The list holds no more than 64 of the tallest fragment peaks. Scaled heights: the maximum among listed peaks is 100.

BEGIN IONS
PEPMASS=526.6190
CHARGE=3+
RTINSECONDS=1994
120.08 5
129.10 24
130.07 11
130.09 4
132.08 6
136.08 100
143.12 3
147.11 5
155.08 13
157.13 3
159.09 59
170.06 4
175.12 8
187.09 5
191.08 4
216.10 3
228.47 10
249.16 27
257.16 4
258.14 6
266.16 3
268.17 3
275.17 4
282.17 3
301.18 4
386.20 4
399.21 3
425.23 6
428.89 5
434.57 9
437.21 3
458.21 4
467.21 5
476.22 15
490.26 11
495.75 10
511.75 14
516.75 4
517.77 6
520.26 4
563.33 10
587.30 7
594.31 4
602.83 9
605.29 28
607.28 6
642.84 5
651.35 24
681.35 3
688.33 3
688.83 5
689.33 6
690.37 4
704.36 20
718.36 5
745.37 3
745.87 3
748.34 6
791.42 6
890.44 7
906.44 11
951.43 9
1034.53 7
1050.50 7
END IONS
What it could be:
#1 YLPGIKDNNPYRK (99%)
PTMs: none | Monoisotopic mass: 1576.8362 Da | Precursor error: -0.6 ppm | Intensity explained: 41% | Backbone bonds with an ion: 7 of 12 | Source protein: DNA polymerase theta (POLQ, O75417) | Protein positions: 2449-2461 | Organism: Homo sapiens
Identified fragments: 136.08 is imm. Y; 249.16 is a2+; 651.35 is y11++; 129.10 is y1-H2O+; 906.44 is y7+; 563.33 is y4+; 434.57 is y11+++; 602.83 is y10++; 1034.53 is y8+; 517.77 is y8++; 791.42 is y6+; 147.11 is y1+; 642.84 is y11-NH3++; 130.09 is y1-NH3+; 594.31 is y10-NH3++; 268.17 is internal LPG; 282.17 is y4++
Looks chimeric with: HKEPGSGSGGGVYWVDSQQK (4+, m/z 526.50): 266.16 is b2+; 275.17 is y2+; 490.26 is y4+; 605.29 is y5+; 704.36 is y6+; 890.44 is y7+; 951.43 is b11+; 1050.50 is b12+

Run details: Species: Homo sapiens. The sample was digested using trypsin. MS instrument: Orbitrap Exploris 480 | fragmentation: HCD.